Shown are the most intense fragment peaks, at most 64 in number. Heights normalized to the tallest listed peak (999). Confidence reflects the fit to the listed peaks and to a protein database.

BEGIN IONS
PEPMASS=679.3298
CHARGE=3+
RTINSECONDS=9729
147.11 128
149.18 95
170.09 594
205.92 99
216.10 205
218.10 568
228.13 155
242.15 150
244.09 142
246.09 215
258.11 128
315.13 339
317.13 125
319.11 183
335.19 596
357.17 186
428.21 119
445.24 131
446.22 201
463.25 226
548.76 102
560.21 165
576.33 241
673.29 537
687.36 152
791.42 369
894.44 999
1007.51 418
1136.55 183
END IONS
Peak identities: 147.11 = y1 +K, 335.19 = y3 +ST, 463.25 = y4 +Q, 576.33 = y5 +I, 791.42 = y7 +SQ, 894.44 = y8 +C, 1007.51 = y9 +I, 1136.55 = y10 +E, 246.09 = b2 +NM, 317.13 = b3 +A, 560.21 = b5 +DQ, 673.29 = b6 +I, 445.24 = y4-H2O, 446.22 = y4-NH3, 687.36 = y6-NH3, 218.10 = a2, 216.10 = SQ internal, 228.13 = VQ internal, 242.15 = QI internal, 244.09 = DQ internal, 258.11 = QE internal, 315.13 = ADQ internal, 319.11 = CSQ internal, 357.17 = DQI internal, 428.21 = ADQI internal
Assignment: NMADQIVQEICSQIQSTK
Probability: 99%
Alternatives: -
Modifications: none
Elemental formula: C83H142N24O31S2
Monoisotopic mass: 2034.9714 Da
Precursor error: -1.9 ppm
Bond coverage: 12 of 17
Protein: Transketolase (TKT, A0ABI7YVR3)
Order not shown by the fragments: N1-M2, D4-Q5, V7-Q8, S12-Q13, S16-T17

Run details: Sample source (organism): Felis catus. Protease: trypsin. Acquisition: HCD on Q Exactive HF.